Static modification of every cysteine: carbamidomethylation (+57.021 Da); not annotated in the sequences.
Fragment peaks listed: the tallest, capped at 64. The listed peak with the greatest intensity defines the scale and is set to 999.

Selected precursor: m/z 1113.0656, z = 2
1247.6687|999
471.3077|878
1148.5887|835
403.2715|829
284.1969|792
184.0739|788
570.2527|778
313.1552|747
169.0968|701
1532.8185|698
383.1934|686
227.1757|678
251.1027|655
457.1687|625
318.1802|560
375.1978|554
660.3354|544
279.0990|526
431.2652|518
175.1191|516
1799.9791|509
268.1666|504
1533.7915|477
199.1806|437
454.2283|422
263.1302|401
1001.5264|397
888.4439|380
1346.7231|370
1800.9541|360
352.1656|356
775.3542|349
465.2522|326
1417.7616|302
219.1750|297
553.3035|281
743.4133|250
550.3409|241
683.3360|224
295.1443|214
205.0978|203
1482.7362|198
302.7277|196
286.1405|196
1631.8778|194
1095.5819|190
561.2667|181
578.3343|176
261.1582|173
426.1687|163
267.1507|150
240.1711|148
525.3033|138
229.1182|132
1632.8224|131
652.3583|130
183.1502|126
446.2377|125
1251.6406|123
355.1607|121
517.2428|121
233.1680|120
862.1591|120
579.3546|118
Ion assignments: 175.12 -> y1 | 375.20 -> y3 | 561.27 -> y5 | 660.34 -> y6 | 775.35 -> y7 | 888.44 -> y8 | 1001.53 -> y9 | 1148.59 -> y10 | 1247.67 -> y11 | 1346.72 -> y12 | 1417.76 -> y13 | 1532.82 -> y14 | 1631.88 -> y15 | 1799.98 -> y17 | 279.10 -> b2 | 426.17 -> b3 | 251.10 -> a2 | 268.17 -> PAV internal | 286.14 -> AVD internal | 383.19 -> PAVD internal | 454.23 -> PAVDA internal | 553.30 -> PAVDAV internal
Best hit: DYFPAVDAVVFLIDVADAER [very strong, 99%]
Mods: none
Molecular formula: C103H153N23O32
Calculated monoisotopic mass: 2224.1052 Da
Precursor error: +5.1 ppm
Explained intensity: 42%
From protein: Small COPII coat GTPase SAR1 (sar-1, Q23445)
Protein positions: 84-103
Protein's organism: Caenorhabditis elegans
Order not shown by the fragments: D1-Y2, P4-A5, A16-D17, A18-E19

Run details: Species listed for the study: Caenorhabditis elegans and Homo sapiens. Proteins were subjected to digestion with trypsin. Spectra were recorded on Q Exactive HF using HCD fragmentation.